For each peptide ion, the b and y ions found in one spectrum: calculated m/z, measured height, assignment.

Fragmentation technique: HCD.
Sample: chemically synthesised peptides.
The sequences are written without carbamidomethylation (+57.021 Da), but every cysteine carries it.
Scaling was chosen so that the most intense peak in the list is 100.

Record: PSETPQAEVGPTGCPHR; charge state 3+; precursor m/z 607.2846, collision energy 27
175.119;10 y1
185.092;10 b2
205.119;3 y3(2+)
314.135;7 b3
409.231;17 y3
412.695;70 y7(2+)
415.182;30 b4
441.206;80 y8(2+)
490.740;27 y9(2+)
555.261;7 y10(2+)
569.261;7 y4
590.780;7 y11(2+)
626.283;27 y5
640.294;30 b6
703.336;43 y13(2+)
711.331;27 b7
727.330;13 y6
753.860;10 y14(2+)
818.381;10 y15(2+)
823.367;10 b16(2+)
824.383;77 y7
840.373;67 b8
861.897;17 y16(2+)
881.405;100 y8
939.442;17 b9
980.473;27 y9
996.463;13 b10
1109.516;7 y10
1180.553;7 y11

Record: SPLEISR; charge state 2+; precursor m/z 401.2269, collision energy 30
175.119;9 y1
185.092;27 b2
262.151;9 y2
298.176;6 b3
357.711;60 y6(2+)
375.235;34 y3
427.219;4 b4
504.278;90 y4
617.362;100 y5
627.335;2 b6
714.414;9 y6

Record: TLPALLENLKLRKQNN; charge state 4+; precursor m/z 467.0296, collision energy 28
133.061;2 y1
215.139;13 b2
450.772;1 y7(2+)
457.269;2 y11(3+)
494.963;5 y12(3+)
507.314;4 y8(2+)
518.642;4 y13(3+)
550.993;100 y14(3+)
564.336;3 y9(2+)
628.857;8 y10(2+)
685.399;15 y11(2+)
741.941;25 y12(2+)
777.460;18 y13(2+)

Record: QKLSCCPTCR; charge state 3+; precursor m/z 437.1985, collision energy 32
175.119;14 y1
267.129;16 y4(2+)
309.157;7 b5(2+)
335.150;8 y2
347.144;3 y5(2+)
436.197;21 y3
457.277;8 b4
533.250;100 y4
617.308;8 b5
693.281;11 y5
853.311;3 y6
940.343;4 y7

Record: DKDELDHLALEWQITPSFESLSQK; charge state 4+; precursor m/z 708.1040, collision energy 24
147.113;2 y1
362.203;5 y3
427.188;2 b7(2+)
475.287;2 y4
483.730;5 b8(2+)
489.237;14 b12(3+)
511.761;92 y9(2+)
519.249;4 b9(2+)
531.923;22 b13(3+)
562.285;32 y10(2+)
569.618;11 b14(3+)
575.791;6 b10(2+)
603.300;80 b15(3+)
618.827;2 y11(2+)
640.312;41 b11(2+)
691.362;7 y6
733.352;27 b12(2+)
797.381;100 b13(2+)
838.430;7 y7
840.417;4 y14(2+)
853.369;1 b7
853.923;36 b14(2+)
904.447;22 b15(2+)
905.461;12 y23(3+)
925.463;7 y8
996.489;1 b17(2+)
1022.515;95 y9
1037.490;2 b9
1123.563;18 y10
1150.574;2 b10
1236.647;6 y11
1279.616;2 b11

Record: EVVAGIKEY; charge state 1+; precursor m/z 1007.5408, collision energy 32
229.118;47 b2
328.187;29 b3
399.224;15 b4
439.219;100 y3
456.245;63 b5
552.303;9 y4
569.329;16 b6
609.324;15 y5
680.361;21 y6
697.424;7 b7
779.430;9 y7
826.467;32 b8

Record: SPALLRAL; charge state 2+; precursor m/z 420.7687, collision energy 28
132.102;2 y1
185.092;30 b2
203.139;2 y2
256.129;26 b3
319.703;3 b6(2+)
355.221;2 b7(2+)
359.240;10 y3
369.213;5 b4
377.253;90 y7(2+)
472.324;50 y4
585.408;57 y5
638.398;1 b6
656.445;100 y6
709.436;1 b7
753.498;6 y7

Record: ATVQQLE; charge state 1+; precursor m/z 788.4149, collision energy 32
148.060;46 y1
173.092;34 b2
261.145;51 y2
389.203;34 y3
400.219;100 b4
517.262;27 y4
528.278;97 b5
641.362;39 b6

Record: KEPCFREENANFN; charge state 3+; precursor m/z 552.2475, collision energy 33
133.061;100 y1
258.145;11 b2
280.129;20 y2
394.172;1 y3
409.703;3 b6(2+)
474.224;2 b7(2+)
515.228;2 b4
538.745;10 b8(2+)
595.767;30 b9(2+)
631.285;18 b10(2+)
688.307;26 b11(2+)
761.841;3 b12(2+)

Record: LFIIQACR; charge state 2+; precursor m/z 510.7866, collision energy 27
175.119;3 y1
261.160;90 b2
267.626;1 y4(2+)
324.168;5 y5(2+)
335.150;5 y2
374.244;26 b3
380.710;7 y6(2+)
406.187;20 y3
454.245;4 y7(2+)
487.328;2 b4
534.245;64 y4
647.329;91 y5
760.413;100 y6
907.482;13 y7

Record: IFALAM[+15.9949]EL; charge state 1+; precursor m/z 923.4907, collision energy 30
261.160;42 b2
332.197;100 b3
408.180;40 y3
445.281;9 b4
479.217;15 y4
516.318;10 b5
592.301;7 y5
663.353;9 b6
792.396;5 b7
810.407;2 y7

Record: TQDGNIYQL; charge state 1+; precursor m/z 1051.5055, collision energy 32
230.114;89 b2
260.160;15 y2
345.140;36 b3
402.162;14 b4
423.224;13 y3
516.205;77 b5
629.289;100 b6
792.352;15 b7
920.411;3 b8